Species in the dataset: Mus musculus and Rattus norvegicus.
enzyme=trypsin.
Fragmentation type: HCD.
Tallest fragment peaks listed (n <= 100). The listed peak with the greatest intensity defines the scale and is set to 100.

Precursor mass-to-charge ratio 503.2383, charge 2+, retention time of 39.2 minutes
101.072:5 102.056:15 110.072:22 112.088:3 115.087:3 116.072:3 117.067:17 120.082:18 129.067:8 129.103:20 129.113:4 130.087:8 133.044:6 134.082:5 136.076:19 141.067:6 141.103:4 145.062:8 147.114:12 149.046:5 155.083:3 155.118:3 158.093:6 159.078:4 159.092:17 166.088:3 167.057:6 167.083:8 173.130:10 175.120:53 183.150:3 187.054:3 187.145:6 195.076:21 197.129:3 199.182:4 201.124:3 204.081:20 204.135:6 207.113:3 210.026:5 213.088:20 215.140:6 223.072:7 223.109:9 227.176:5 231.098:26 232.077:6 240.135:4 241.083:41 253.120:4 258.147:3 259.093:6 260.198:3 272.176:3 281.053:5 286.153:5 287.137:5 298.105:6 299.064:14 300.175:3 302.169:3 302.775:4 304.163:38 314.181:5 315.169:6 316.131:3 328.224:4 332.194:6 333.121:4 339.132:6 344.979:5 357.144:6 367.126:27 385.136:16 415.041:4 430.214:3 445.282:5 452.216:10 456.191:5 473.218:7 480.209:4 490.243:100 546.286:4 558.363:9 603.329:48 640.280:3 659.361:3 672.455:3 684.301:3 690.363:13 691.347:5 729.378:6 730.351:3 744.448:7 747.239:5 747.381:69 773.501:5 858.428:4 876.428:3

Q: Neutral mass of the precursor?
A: 1004.462 Da, where the mass equals 2 times (m/z − 1.00728).

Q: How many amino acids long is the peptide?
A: The peptide has 8 residues.

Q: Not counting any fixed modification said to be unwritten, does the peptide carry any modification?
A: Nope.

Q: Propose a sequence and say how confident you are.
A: EEGSLWER
Estimated confidence: 99%

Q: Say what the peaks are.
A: 102.056 -> a1, 112.088 -> imm. R-NH3, 117.067 -> internal GS-CO, 129.113 -> imm. R, 145.062 -> internal GS, 158.093 -> y1-NH3, 159.092 -> imm. W, 173.130 -> internal SL-CO, 175.120 -> y1, 201.124 -> internal SL, 231.098 -> a2, 240.135 -> internal GSL-H2O, 241.083 -> b2-H2O, 258.147 -> internal GSL, 259.093 -> b2, 272.176 -> internal LW-CO, 286.153 -> y2-H2O, 287.137 -> y2-NH3, 298.105 -> b3-H2O, 300.175 -> internal LW, 302.169 -> y4 2+, 304.163 -> y2, 316.131 -> internal WE, 385.136 -> b4-H2O, 473.218 -> y3-NH3, 490.243 -> y3, 603.329 -> y4, 684.301 -> b6-H2O, 690.363 -> y5, 729.378 -> y6-H2O, 730.351 -> y6-NH3, 747.381 -> y6, 876.428 -> y7